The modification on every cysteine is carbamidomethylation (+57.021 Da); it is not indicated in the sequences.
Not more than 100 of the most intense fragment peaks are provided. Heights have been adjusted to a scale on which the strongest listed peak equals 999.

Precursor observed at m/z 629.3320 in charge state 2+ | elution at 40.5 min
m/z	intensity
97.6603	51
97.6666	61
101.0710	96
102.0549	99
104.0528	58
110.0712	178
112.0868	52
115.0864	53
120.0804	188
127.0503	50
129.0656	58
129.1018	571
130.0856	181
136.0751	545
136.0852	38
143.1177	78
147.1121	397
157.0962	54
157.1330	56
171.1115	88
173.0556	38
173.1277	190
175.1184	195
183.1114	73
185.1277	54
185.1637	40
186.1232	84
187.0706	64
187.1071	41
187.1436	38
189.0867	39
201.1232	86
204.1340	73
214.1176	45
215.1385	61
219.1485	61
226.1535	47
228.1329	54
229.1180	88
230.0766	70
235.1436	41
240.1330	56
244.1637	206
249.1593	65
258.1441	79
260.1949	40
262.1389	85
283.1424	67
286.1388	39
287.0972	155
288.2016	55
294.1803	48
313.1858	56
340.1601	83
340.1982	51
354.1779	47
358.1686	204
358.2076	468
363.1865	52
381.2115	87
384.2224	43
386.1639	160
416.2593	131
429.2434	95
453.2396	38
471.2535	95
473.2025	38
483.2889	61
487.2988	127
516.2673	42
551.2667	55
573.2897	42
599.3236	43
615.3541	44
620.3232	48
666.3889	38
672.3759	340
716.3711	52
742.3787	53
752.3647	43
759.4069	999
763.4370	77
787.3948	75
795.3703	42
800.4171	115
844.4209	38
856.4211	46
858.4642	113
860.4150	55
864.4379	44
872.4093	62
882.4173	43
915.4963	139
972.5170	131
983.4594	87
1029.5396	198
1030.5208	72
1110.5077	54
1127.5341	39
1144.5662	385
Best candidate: IN(deam)GGGVSGQAGALR (prob. 99%)
Mods: deamidation on N2 | Theoretical neutral mass: 1256.6473 Da | Error: +1.7 ppm | Intensity explained: 34% | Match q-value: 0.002 | Neutral mass: 1256.649 Da | Stretches of unproven order: G5-V6, G11-A12
Identified fragments: {"101.0710": "imm(Q)", "112.0868": "imm(R-NH3)", "175.1184": "y1", "201.1232": "a2", "214.1176": "GGV internal", "229.1180": "b2", "230.0766": "N(deam)GG internal", "258.1441": "a3", "286.1388": "b3", "287.0972": "N(deam)GGG internal", "288.2016": "y2", "313.1858": "AGAL internal", "416.2593": "y4", "487.2988": "y5", "615.3541": "y6", "620.3232": "prec-H2O²⁺", "672.3759": "y7", "742.3787": "y8-NH3", "759.4069": "y8", "915.4963": "y10", "972.5170": "y11", "1029.5396": "y12", "1127.5341": "y13-NH3", "1144.5662": "y13"}

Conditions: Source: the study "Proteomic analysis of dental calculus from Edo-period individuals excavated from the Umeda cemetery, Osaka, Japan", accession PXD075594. Conditions of this sample: organism: Homo sapiens; material: dental calculus (archaeological). The digesting enzyme was trypsin. Which instrument and fragmentation? Q Exactive Plus and HCD.